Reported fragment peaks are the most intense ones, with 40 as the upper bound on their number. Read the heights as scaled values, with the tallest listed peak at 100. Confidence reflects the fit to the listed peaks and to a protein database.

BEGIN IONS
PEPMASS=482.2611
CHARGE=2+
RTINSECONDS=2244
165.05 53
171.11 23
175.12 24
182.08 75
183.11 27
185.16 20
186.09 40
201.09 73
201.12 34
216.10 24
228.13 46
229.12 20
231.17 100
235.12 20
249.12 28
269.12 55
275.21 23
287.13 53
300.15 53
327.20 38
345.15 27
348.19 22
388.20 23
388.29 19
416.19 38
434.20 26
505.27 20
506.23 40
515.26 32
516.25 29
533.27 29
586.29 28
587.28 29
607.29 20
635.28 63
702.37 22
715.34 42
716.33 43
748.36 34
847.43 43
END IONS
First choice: ANTFVAEVL, 99%
Modified residues: none | Chemical formula: C44H70N10O14 | Theoretical neutral mass: 962.5073 Da | Mass error: +0.4 ppm | Bonds covered: 5 of 8 | Termini: one end was not made by the enzyme
Peak annotations:
y2 231.17
b2 186.09
b3 287.13
b4 434.20
b5 533.27
b3-18 269.12
b4-18 416.19
b5-18 515.26
b5-17 516.25
b6-18 586.29
b6-17 587.28
b7-18 715.34
b7-17 716.33
a5 505.27
internal-VAE 300.15
internal-TFV 348.19

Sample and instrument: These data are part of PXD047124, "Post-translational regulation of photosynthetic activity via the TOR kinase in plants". Derived from Nicotiana benthamiana. Recorded for this sample: material: leaf; treatment: AZD-8055 (TOR inhibitor); dose: 10 µM. Proteolysis: trypsin. The measurements used Q Exactive as the mass spectrometer and HCD for fragmentation.